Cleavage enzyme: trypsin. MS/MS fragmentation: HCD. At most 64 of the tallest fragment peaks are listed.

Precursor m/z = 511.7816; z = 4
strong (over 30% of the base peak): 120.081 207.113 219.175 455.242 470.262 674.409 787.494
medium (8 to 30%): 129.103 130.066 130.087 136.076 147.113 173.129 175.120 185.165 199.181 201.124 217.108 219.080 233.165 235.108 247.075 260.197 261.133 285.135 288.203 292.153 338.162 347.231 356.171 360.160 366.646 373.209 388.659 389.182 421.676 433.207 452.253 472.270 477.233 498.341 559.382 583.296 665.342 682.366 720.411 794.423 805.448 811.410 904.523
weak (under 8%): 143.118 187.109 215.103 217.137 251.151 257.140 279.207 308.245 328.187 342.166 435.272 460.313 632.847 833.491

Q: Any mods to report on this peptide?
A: No modifications to list.

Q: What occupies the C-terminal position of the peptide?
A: Lysine, symbol K.

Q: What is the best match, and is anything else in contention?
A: HFAVQVVDMLALHLPPEK
P(correct): 0.99

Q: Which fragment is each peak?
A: {"y4": 470.26, "imm. F": 120.08, "b4": 455.24, "b5": 583.30, "b2": 285.14, "y1": 147.11, "y1-H2O": 129.10, "b6": 682.37, "b3": 356.17, "b3-H2O": 338.16, "y1-NH3": 130.09, "y3": 373.21, "y4-H2O": 452.25, "y2-NH3++": 130.07, "int. DML": 360.16, "y8": 904.52, "y6": 720.41, "b6-NH3": 665.34, "b5++": 292.15, "a2": 257.14, "y7": 833.49, "y3++": 187.11, "int. LALH": 435.27}

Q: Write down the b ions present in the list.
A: b2, b3, b4, b5 and b6.

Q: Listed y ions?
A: y1, y3, y4, y6, y7 and y8.

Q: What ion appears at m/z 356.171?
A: m/z 356.171 is identified as b3, representing the first 3 residues (HFA), charge 1+.